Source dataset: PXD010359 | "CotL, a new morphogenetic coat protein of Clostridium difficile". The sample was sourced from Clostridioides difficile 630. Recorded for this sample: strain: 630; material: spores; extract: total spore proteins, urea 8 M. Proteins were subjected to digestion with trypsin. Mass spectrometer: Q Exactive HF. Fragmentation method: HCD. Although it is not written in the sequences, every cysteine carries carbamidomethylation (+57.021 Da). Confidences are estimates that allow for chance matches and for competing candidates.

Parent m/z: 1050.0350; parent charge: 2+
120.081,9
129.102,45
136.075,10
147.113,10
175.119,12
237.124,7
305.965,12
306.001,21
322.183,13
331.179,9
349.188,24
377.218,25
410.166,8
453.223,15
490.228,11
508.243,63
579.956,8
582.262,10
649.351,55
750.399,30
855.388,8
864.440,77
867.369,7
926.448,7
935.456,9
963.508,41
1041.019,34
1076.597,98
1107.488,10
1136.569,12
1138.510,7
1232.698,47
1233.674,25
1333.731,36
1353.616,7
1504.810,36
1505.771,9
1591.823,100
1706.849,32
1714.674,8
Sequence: KTYDSGNTGVLVNTPVMFR
Conf.: confident, 99%
PTMs: none
Chemical formula: C92H147N25O29S
Calculated mass: 2098.0517 Da
Error: +1.8 ppm
Share of listed intensity explained: 75%
Backbone bonds with an ion: 14 of 18
Source protein: (R)-2-hydroxy-4-methylpentanoate CoA-transferase (hadA, Q5U921)
Location: 339-357
Taxon: Clostridioides difficile
Observed mass: 2098.055 Da
Residues the ladder does not order: K1-T2, G6-N7, G9-V10, P15-V16
Fragment assignments: 175.119 y(1), 322.183 y(2), 453.223 y(3), 649.351 y(5), 750.399 y(6), 864.440 y(7), 963.508 y(8), 1076.597 y(9), 1232.698 y(11), 1333.731 y(12), 1504.810 y(14), 1591.823 y(15), 1706.849 y(16), 935.456 y(17)++, 508.243 b(4), 867.369 b(8), 1136.569 b(11), 926.448 y(17)-H2O++, 490.228 b(4)-H2O, 1041.019 precursor-H2O++, 120.081 imm(F), 136.075 imm(Y)